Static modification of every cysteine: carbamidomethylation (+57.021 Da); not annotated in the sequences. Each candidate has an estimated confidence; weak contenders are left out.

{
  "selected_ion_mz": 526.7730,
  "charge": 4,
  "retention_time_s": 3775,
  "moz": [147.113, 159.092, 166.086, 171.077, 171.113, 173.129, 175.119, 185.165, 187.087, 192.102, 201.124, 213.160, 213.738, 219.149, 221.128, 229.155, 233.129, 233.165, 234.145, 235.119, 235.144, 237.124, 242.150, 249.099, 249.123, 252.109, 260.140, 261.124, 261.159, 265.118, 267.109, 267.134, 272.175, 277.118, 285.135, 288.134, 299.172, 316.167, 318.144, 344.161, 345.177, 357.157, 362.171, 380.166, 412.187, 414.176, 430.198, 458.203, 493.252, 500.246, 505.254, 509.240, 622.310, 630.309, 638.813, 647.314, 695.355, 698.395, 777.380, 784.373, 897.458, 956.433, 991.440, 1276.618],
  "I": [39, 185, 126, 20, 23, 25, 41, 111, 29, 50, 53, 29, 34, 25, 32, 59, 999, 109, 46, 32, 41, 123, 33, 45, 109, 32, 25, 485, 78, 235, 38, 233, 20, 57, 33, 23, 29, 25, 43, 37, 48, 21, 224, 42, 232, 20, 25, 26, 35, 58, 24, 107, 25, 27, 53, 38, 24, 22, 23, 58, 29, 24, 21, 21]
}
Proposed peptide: VLQSTWLGGHQIHFHESK
Posterior probability: 0.99
Modified residues: none | Calculated mass: 2103.0650 Da | Backbone bonds with an ion: 9 of 17 | Residues the ladder does not order: V1-L2, Q3-W6, G8-Q11, H15-E16
Peak annotations:
m/z 147.113: y1
m/z 159.092: imm. W
m/z 185.165: a2
m/z 213.160: b2
m/z 234.145: y2
m/z 345.177: y3-H2O
m/z 500.246: y4
m/z 638.813: y11²⁺
m/z 647.314: y5
m/z 695.355: y12²⁺
m/z 784.373: y6
m/z 897.458: y7
m/z 1276.618: y11

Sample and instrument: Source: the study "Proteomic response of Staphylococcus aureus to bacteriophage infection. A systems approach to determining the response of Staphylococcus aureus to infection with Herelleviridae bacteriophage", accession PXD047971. The biological material was derived from Staphylococcus aureus. The study asks how a phage-resistant clinical Staphylococcus aureus strain of sequence type 239 responds to infection with a Herelleviridae phage. Exponential cultures were either infected with phage vB_SauM-515A1 at MOI 10 or left uninfected for 30 min, in three biological replicates, and analysed by proteomics alongside transcriptomics. The sample was digested using trypsin. MS instrument: Q Exactive HF.